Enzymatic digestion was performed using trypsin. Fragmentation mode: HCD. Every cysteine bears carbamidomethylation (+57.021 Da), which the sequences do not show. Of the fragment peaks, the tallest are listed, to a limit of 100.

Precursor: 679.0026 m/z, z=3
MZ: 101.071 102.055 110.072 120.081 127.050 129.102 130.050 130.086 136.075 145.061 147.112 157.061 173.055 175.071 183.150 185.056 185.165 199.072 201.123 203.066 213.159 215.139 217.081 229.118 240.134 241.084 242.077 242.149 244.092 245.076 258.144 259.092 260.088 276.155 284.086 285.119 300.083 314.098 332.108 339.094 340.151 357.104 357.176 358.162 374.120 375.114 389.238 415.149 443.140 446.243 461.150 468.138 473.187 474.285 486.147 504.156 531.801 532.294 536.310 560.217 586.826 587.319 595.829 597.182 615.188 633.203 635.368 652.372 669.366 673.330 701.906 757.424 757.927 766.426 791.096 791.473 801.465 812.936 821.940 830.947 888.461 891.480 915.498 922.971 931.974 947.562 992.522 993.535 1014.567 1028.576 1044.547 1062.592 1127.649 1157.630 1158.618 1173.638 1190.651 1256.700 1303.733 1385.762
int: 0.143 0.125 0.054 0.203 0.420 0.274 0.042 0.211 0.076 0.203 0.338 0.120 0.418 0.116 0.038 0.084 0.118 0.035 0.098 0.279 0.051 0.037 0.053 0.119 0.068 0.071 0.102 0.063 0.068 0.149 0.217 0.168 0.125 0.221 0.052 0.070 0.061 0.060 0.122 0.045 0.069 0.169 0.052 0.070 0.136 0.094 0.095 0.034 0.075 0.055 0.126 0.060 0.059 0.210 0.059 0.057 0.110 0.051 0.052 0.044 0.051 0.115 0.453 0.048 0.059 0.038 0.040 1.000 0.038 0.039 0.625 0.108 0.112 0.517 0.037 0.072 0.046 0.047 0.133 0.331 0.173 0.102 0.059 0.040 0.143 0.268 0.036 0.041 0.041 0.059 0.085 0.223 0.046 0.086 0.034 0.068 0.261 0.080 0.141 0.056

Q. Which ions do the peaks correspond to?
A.
y1 +K: 147.112
y2 +E: 276.155
y3 +I: 389.238
y4 +F: 536.310
y6 +RV: 791.473
y8 +GV: 947.562
y8^2+: 474.285
y9 +D: 1062.592
y9^2+: 531.801
y10 +Q: 1190.651
y10^2+: 595.829
y11 +I: 1303.733
y11^2+: 652.372
y12^2+ +V: 701.906
y13^2+ +E: 766.426
y14^2+ +E: 830.947
y15^2+ +D: 888.461
y16^2+ +S: 931.974
b2 +GD: 173.055
b3 +S: 260.088
b4 +D: 375.114
b5 +E: 504.156
b6 +E: 633.203
y1-H2O: 129.102
y1-NH3: 130.086
y2-H2O: 258.144
y10-H2O^2+: 586.826
y10-NH3^2+: 587.319
y13-H2O^2+: 757.424
y14-H2O^2+: 821.940
y16-H2O^2+: 922.971
b3-H2O: 242.077
b4-H2O: 357.104
b5-H2O: 486.147
b6-H2O: 615.188
a2: 145.061
parent-NH3^3+: 673.330
DS-CO internal: 175.071
DS-H2O internal: 185.056
VI-CO internal: 185.165
EV-CO internal: 201.123
DS internal: 203.066
VI internal: 213.159
DE-CO internal: 217.081
EV internal: 229.118
EE-H2O internal: 241.084
IQ internal: 242.149
QD internal: 244.092
DE internal: 245.076
EE internal: 259.092
SDE-H2O internal: 314.098
SDE internal: 332.108
EEV-H2O internal: 340.151
IQD internal: 357.176
EEV internal: 358.162
DEE internal: 374.120
SDEE internal: 461.150
DEEV internal: 473.187
Q immonium: 101.071
E immonium: 102.055
F immonium: 120.081
y13-H2O^2+ isotope: 757.927

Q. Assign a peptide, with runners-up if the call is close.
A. GDSDEEVIQDGVRVFIEK
Confidence: 0.99

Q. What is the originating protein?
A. Iron-sulfur cluster assembly 1 homolog, mitochondrial (ISCA1, Q9BUE6), residues 71 to 88.

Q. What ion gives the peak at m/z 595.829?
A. Peak m/z 595.829 -> y10^2+: the last 10 residues (QDGVRVFIEK), charge 2+.

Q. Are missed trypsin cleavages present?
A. After R13; 1 in total.